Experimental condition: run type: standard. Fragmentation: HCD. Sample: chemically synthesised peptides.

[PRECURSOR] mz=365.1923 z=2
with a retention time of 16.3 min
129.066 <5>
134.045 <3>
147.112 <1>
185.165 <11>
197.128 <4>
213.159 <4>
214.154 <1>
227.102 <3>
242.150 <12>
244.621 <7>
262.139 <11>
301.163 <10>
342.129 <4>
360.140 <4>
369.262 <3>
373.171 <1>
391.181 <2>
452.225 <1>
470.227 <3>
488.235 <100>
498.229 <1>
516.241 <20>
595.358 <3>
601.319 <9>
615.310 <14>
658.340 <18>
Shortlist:
  AGLPEDK, probability 99%
Explained intensity: 73%; Stretches of unproven order: none
Annotated peaks:
* 147.112 = y1
* 262.139 = y2
* 391.181 = y3
* 488.235 = y4
* 244.621 = y4++
* 601.319 = y5
* 301.163 = y5++
* 658.340 = y6
* 129.066 = b2
* 242.150 = b3
* 373.171 = y3-H2O
* 470.227 = y4-H2O
* 214.154 = a3
* 227.102 = int PE
* 342.129 = int PED